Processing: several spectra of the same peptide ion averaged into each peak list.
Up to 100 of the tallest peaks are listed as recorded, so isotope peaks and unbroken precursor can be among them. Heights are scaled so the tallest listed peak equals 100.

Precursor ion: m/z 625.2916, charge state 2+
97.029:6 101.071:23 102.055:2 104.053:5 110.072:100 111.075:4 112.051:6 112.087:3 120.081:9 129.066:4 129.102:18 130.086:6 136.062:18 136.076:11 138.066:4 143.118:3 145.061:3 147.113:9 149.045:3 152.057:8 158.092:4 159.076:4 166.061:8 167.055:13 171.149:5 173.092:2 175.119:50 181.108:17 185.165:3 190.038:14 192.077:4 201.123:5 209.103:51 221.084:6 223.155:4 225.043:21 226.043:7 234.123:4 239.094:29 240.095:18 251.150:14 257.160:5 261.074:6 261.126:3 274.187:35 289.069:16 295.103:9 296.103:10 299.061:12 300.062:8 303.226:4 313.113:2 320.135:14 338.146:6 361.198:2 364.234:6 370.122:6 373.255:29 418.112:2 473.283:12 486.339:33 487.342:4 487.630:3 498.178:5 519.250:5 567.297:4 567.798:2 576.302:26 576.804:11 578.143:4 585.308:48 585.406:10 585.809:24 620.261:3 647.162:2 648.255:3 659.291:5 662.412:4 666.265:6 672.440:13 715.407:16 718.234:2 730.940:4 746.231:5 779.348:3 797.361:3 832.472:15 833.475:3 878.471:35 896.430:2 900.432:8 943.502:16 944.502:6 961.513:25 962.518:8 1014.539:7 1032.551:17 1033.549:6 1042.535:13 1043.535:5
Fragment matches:
175.119  y1+ +R
274.187  y2+ +V
373.255  y3+ +V
486.339  y4+ +L
585.406  y5+ +V
672.440  y6+ +S
832.472  y7+ +C(cam)
961.513  y8+ +E
1032.551  y9+ +A
289.069  b2+ +H(ph)A
418.112  b3+ +E
578.143  b4+ +C(cam)
158.092  y1-NH3+
257.160  y2-NH3+
943.502  y8-H2O+
1014.539  y9-H2O+
647.162  b5-H2O+
746.231  b6-H2O+
190.038  a1+
261.074  a2+
576.302  precursor-H3PO4++
102.055  immonium E
110.072  immonium H
112.087  immonium R-NH3
111.075  immonium H iso1
487.342  y4+ iso1
576.804  precursor-H3PO4++ iso1
833.475  y7+ iso1
944.502  y8-H2O+ iso1
962.518  y8+ iso1
1033.549  y9+ iso1
Sequences that fit: {"H(ph)AEC(cam)SVLVVR": "secure"}
Mods: phosphorylation on H1 and carbamidomethylation on C4 | Formula: C49H85N16O18PS | Monoisotopic mass: 1248.5686 Da | Explained intensity: 43% | Protein match: Universal stress protein F (uspF, P37903) | Location: 135-144 | Taxon: Escherichia coli

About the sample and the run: Origin (species): Escherichia coli. The method of fragmentation was HCD.